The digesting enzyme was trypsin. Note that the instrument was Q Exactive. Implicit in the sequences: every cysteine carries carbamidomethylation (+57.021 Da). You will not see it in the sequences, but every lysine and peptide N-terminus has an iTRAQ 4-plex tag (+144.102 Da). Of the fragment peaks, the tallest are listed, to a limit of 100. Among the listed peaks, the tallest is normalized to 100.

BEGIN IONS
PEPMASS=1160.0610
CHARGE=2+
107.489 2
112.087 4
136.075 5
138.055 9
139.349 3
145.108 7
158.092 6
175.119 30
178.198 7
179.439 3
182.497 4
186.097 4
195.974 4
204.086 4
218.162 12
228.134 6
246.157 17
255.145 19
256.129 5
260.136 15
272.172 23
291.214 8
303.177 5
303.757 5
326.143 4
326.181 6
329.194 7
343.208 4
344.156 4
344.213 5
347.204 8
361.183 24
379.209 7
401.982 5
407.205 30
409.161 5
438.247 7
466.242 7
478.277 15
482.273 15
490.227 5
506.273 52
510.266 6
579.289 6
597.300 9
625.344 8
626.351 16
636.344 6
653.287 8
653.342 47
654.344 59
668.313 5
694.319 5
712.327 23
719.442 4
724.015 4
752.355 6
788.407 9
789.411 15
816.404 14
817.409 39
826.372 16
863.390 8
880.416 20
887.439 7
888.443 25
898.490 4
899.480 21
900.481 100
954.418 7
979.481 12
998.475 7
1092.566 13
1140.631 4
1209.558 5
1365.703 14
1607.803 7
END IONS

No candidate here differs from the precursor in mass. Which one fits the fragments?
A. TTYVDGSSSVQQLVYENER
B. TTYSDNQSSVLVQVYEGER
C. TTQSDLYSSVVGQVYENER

B; TTYSDNQSSVLVQVYEGER. Matched b and y fragment ions: 4 for A, 17 for B and 3 for C.

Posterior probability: 0.99
Ions assigned:
y1	175.12
y3	361.18
b5	712.33
y7	880.42
b1	246.16
b6	826.37
a3	482.27
y12	1365.70
y9	1092.57
y8	979.48
a1	218.16
b4	597.30
b2	347.20
y7-NH3	863.39
y5	653.29
cleaved tag	145.11
b2-H2O	329.19
b7	954.42
y14	1607.80
b4-H2O	579.29
b3	510.27
y1-NH3	158.09
y6	752.36
b5-H2O	694.32
y4	490.23
b10-H2O	1209.56
immonium Y	136.08
y3-NH3	344.16
immonium R-NH3	112.09